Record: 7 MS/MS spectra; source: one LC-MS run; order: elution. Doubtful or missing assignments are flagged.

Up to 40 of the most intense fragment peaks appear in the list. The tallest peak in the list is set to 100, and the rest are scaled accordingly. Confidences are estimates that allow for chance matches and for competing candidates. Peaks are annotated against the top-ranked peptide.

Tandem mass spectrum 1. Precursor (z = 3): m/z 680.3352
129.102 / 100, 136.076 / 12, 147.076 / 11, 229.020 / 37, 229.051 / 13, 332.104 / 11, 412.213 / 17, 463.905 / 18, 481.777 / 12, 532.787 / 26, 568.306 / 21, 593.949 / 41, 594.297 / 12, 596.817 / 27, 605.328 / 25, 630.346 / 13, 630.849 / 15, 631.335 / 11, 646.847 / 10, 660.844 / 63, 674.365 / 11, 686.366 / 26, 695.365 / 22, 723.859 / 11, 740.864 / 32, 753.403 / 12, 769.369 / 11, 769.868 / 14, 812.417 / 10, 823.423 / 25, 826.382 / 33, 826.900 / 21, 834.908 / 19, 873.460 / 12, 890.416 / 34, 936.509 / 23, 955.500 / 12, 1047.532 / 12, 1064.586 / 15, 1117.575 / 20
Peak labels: 147.076 y2; 686.366 b5; 823.423 b6; 412.213 b6 2+; 936.509 b7; 532.787 b8 2+; 568.306 b9 2+; 596.817 b10 2+; 660.844 b11 2+; 740.864 b12 2+; 769.369 b13 2+; 826.382 b14 2+; 890.416 b15 2+; 1047.532 b8-NH3; 1117.575 b9-H2O; 332.104 int. C[Carbamidomethyl]GN; 769.868 b13 2+ isotope
Rank 1: MRE[Carbamidomethyl]IVHIQAGQC[Carbamidomethyl]GNQIGA, 20%; alternatively MRE[Carbamidomethyl]IVHLQAGQC[Carbamidomethyl]GNQIGA, 20%; alternatively M[Carbamidomethyl]REIVHIQAGQC[Carbamidomethyl]GNQIGA, 15%; alternatively [Carbamidomethyl]-MREIVHIQAGQC[Carbamidomethyl]GNQIGA, 10%
Observed mass: 2037.984 Da

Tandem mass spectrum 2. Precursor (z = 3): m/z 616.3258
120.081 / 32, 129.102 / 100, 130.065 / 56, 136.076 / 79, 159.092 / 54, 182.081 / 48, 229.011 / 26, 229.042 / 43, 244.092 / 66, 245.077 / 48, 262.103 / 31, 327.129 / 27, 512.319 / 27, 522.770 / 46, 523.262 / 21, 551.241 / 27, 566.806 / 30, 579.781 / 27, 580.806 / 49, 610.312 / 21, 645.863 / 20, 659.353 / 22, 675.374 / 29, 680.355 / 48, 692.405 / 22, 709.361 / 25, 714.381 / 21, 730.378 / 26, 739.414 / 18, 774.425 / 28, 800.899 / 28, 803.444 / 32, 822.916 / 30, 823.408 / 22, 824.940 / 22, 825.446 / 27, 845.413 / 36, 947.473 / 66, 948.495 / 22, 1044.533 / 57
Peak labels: 551.241 y6; 947.473 y10; 1044.533 y11; 512.319 b5; 675.374 b6; 803.444 b7; 822.916 b16 2+; 610.312 p-H2O 3+; 136.076 Imm-Y
Rank 1: KVGINYQPPTVVPGGDLA and a sodium ion in place of a proton (+21.982 Da), position not fixed by the fragments, 40%
Observed mass: 1845.956 Da

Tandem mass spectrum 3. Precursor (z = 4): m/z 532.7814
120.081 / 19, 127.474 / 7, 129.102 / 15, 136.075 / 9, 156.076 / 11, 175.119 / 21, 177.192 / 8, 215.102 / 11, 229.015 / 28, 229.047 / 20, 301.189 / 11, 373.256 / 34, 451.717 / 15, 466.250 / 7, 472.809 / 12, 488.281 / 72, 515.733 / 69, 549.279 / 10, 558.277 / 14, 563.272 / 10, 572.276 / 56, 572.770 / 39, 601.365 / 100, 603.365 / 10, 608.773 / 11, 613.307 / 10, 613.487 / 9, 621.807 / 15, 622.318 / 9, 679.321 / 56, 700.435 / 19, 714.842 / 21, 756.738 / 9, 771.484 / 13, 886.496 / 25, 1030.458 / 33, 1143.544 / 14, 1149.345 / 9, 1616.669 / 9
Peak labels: 175.119 y1; 373.256 y3; 488.281 y4; 601.365 y5; 301.189 y5 2+; 700.435 y6; 886.496 y8; 1030.458 b9; 515.733 b9 2+; 1143.544 b10; 572.276 b10 2+; 621.807 b11 2+; 679.321 b12 2+; 714.842 b13 2+; 563.272 b10-H2O 2+; 215.102 int. VD; 136.075 Imm-Y
Rank 1: KGH[Carbamidomethyl]YTEGAELVDAVLDVVR, 40%; alternatively KGHYTEGAE[Carbamidomethyl]LVDAVLDVVR, 15%; alternatively KGHYTE[Carbamidomethyl]GAELVDAVLDVVR, 15%
The doubt is over which residue is modified.
Observed mass: 2127.096 Da

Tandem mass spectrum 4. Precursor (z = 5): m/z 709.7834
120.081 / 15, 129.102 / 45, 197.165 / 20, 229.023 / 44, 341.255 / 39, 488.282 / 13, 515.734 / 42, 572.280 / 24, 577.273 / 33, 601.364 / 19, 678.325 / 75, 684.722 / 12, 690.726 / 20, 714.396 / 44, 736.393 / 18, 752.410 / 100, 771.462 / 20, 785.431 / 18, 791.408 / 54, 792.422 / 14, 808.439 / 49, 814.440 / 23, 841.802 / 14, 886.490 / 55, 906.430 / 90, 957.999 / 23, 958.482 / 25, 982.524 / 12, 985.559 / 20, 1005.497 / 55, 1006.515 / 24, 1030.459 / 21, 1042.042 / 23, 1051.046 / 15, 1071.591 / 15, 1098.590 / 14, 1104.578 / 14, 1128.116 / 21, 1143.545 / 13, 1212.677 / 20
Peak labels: 577.273 y4; 678.325 y5; 791.408 y6; 906.430 y7; 1005.497 y8; 1104.578 y9; 341.255 b3; 808.439 b15 2+; 886.490 b16 2+; 1128.116 b21 2+; 752.410 b21 3+; 785.431 b22 3+; 814.440 b23 3+; 120.081 Imm-F
Rank 1: KVIPELNGKLTGM[Oxidation]AFRVPTAN[Deamidated]VSVVDLTC[Carbamidomethyl]RLE, 55%; alternatively KVIPELN[Deamidated]GKLTGM[Oxidation]AFRVPTANVSVVDLTC[Carbamidomethyl]RLE, 30%
The doubt is over which residue is modified.
Observed mass: 3543.881 Da

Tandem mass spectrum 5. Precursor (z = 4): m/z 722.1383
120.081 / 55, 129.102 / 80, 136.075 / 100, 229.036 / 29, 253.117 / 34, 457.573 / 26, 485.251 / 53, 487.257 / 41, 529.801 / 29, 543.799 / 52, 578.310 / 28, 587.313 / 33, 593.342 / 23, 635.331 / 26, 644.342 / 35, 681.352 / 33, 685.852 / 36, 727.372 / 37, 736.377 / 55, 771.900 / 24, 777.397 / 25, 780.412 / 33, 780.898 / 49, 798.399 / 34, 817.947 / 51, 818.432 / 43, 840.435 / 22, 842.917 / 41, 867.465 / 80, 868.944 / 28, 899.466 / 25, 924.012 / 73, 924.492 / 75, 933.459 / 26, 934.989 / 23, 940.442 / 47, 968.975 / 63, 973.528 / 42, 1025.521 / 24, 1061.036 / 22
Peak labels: 681.352 y6; 780.412 y7; 940.442 y8; 593.342 b5; 817.947 b14 2+; 867.465 b15 2+; 924.012 b16 2+; 973.528 b17 2+; 1025.521 y18-NH3 2+; 120.081 Imm-F
Rank 1: KLHVDPENFRLLGN[Deamidated]VLVC[Carbamidomethyl]VLAHHFG, 45%; alternatively KLHVDPEN[Deamidated]FRLLGNVLVC[Carbamidomethyl]VLAHHFG, 35%
The doubt is over which residue is modified.
Observed mass: 2884.524 Da

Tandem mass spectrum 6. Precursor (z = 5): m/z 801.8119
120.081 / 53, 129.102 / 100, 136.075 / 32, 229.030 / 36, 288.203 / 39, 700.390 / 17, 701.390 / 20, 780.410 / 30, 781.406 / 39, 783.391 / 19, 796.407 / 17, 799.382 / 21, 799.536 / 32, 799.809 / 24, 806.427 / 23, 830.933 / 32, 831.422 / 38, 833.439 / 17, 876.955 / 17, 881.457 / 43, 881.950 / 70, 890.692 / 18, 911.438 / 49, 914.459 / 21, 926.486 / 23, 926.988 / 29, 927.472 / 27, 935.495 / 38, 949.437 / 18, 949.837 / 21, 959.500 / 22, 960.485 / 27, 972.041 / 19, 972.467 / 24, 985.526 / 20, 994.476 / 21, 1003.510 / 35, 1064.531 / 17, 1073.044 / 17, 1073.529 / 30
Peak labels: 288.203 y2; 701.390 y6; 700.390 y12 2+; 780.410 y13 2+; 830.933 y14 2+; 881.457 y15 2+; 959.500 y17 2+; 935.495 b17 2+; 1073.044 b20 2+; 926.486 b17-H2O 2+; 1064.531 b20-NH3 2+; 120.081 Imm-F; 136.075 Imm-Y; 926.988 b17-H2O 2+ isotope
Rank 1: KLTTPTYGDLNH[Carbamidomethyl]LVSATMSGVTTC[Carbamidomethyl]LRFPGQLNADLR, 25%; alternatively KLTTPTYGD[Carbamidomethyl]LNHLVSATMSGVTTC[Carbamidomethyl]LRFPGQLNADLR, 10%
The doubt is over which residue is modified.
Observed mass: 4004.023 Da

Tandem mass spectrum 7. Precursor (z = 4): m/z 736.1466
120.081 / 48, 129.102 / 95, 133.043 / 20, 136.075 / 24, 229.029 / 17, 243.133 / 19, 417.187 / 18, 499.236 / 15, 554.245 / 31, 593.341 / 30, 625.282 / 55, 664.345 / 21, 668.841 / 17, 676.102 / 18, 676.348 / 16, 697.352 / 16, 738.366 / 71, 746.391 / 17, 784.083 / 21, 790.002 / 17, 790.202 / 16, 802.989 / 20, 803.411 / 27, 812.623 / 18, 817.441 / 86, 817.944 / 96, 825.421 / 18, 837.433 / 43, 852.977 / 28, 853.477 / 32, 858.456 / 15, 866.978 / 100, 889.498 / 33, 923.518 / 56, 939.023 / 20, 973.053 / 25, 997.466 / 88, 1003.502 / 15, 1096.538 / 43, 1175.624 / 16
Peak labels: 417.187 y3; 554.245 y4; 625.282 y5; 738.366 y6; 837.433 y7; 997.466 y8; 499.236 y8 2+; 1096.538 y9; 593.341 b5; 817.441 b14 2+; 866.978 b15 2+; 923.518 b16 2+; 973.053 b17 2+; 858.456 b15-NH3 2+; 120.081 Imm-F; 133.043 Imm-C(cam); 817.944 b14 2+ isotope
Rank 1: KLHVDPENFRLLGNVLVC[Carbamidomethyl]VLAHH[Carbamidomethyl]FG, 35%
Observed mass: 2940.557 Da

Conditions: Sample organism: Homo sapiens. Sample details: material: frontal cortex; clinical group: Alzheimer's disease. enzyme=Lys-N. Recorded with HCD fragmentation (instrument: Orbitrap Eclipse).